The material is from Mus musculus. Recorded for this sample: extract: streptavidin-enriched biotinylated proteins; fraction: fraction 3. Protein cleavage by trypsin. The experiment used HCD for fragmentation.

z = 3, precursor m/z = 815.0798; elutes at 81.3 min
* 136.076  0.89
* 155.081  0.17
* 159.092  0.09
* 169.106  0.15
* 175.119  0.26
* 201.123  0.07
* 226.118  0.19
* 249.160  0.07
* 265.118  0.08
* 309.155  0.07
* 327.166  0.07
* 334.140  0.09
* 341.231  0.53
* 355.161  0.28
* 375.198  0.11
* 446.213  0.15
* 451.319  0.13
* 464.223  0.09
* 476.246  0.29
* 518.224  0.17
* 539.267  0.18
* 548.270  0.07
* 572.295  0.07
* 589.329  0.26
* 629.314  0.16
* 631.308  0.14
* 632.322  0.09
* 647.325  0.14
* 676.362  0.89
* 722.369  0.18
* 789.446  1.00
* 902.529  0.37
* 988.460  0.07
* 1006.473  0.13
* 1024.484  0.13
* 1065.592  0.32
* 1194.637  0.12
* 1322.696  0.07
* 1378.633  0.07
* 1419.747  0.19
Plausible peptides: {"TSYTLTDLEPGAEYIISITAER": "very high"}
PTMs: none; Elemental formula: C108H171N25O39; Calculated mass: 2442.2166 Da; Mass error: +0.4 ppm; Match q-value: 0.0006; Protein's organism: Mus musculus; Order not shown by the fragments: T1-E9, G11-A12, A20-E21
Identified fragments: 136.076: imm. Y; 155.081: internal-PG; 175.119: y1+; 201.123: internal-IS; 226.118: internal-PGA; 265.118: internal-YT; 334.140: b3-H2O+; 355.161: internal-EPGA; 375.198: y3+; 476.246: y4+; 518.224: internal-PGAEY; 548.270: b5-H2O+; 589.329: y5+; 631.308: internal-PGAEYI; 676.362: y6+; 789.446: y7+; 902.529: y8+; 1006.473: b9-H2O+; 1024.484: b9+; 1065.592: y9+; 1194.637: y10+; 1322.696: y12+; 1378.633: b13+; 1419.747: y13+